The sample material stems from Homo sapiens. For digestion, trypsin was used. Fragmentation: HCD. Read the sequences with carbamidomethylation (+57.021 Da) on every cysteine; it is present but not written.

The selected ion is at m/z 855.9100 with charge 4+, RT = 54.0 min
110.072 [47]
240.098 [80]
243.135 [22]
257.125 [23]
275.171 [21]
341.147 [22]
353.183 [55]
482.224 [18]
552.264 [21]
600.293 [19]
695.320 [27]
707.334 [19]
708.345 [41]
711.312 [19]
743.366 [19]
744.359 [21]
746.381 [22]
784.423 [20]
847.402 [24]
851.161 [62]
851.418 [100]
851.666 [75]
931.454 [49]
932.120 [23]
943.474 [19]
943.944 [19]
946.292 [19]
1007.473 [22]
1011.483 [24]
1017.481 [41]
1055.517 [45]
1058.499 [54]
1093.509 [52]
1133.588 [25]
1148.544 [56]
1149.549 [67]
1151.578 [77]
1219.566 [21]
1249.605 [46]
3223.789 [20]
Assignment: QQIEELENHLATQANN(+0.98)SHITPQDLSMAMQK - 35%; alternatively QQIEELENHLATQAN(+0.98)NSHITPQDLSMAMQK - 20%
The doubt is over which residue is modified.
Observed mass: 3419.611 Da
Identified fragments under the best match:
110.072 [47] = imm(H)
240.098 [80] = b_2-NH3
243.135 [22] = int(IE)
257.125 [23] = b_2
275.171 [21] = y_2
341.147 [22] = int(PQD)
353.183 [55] = b_3-NH3
482.224 [18] = b_4-NH3
552.264 [21] = b_9-H2O++
600.293 [19] = ?
695.320 [27] = y_6
707.334 [19] = ?
708.345 [41] = ?
711.312 [19] = ?
743.366 [19] = ?
744.359 [21] = ?
746.381 [22] = ?
784.423 [20] = ?
847.402 [24] = ?
851.161 [62] = ?
851.418 [100] = p-H2O++++
851.666 [75] = p-NH3++++
931.454 [49] = ?
932.120 [23] = ?
943.474 [19] = ?
943.944 [19] = y_17++
946.292 [19] = ?
1007.473 [22] = ?
1011.483 [24] = ?
1017.481 [41] = ?
1055.517 [45] = y_28+++
1058.499 [54] = y_19++
1093.509 [52] = ?
1133.588 [25] = ?
1148.544 [56] = y_10
1149.549 [67] = y_10 iso1
1151.578 [77] = ?
1219.566 [21] = ?
1249.605 [46] = y_11
3223.789 [20] = ?